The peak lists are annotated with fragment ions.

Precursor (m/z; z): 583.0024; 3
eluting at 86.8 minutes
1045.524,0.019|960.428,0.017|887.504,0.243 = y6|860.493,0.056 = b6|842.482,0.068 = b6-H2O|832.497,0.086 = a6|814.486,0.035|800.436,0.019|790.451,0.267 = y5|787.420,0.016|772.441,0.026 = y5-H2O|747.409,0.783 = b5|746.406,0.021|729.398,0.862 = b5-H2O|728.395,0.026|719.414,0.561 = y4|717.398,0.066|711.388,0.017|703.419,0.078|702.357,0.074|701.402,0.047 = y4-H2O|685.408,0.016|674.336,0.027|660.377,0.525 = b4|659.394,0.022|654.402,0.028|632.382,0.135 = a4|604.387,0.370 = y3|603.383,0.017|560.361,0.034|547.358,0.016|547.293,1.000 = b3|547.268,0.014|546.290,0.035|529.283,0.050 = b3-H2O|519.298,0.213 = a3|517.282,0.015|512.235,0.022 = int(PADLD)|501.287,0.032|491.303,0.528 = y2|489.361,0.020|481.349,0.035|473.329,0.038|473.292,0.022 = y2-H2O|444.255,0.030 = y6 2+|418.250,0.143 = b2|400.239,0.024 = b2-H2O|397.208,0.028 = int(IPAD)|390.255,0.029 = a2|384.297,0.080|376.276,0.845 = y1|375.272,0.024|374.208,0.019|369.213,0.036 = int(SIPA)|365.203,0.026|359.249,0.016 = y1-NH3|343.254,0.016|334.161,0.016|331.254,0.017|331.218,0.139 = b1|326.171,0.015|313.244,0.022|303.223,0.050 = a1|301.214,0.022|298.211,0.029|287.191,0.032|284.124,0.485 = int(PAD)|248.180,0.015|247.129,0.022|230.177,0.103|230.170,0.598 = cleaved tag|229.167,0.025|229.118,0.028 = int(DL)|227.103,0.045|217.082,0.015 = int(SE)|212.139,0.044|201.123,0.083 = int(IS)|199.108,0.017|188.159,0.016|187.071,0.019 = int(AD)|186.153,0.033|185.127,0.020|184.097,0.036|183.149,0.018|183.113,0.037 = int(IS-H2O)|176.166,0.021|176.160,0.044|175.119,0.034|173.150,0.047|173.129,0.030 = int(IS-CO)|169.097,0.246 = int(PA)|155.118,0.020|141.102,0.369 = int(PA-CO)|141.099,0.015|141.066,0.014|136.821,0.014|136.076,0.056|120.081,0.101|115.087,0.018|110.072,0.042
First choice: [TMT6plex]-TSEISIPADLDK[TMT6plex] (99%)
PTMs: a TMT 6/10/11-plex tag on the N-terminus and a TMT 6/10/11-plex tag on K12
Precursor error: +2.1 ppm
Explained intensity: 83%
Cleavages seen: 11 of 11
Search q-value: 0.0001
Protein's organism: Homo sapiens
Precursor neutral mass: 1745.985 Da

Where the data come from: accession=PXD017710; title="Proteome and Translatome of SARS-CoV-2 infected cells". Sample: Homo sapiens. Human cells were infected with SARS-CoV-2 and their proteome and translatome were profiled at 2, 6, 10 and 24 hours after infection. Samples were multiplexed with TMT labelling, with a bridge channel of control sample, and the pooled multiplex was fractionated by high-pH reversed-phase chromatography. Recorded for this sample: run type: fraction series; material: cells; fraction: 3. Proteins were digested with trypsin. Mass spectrometer: Q Exactive HF. Fragmentation method: HCD.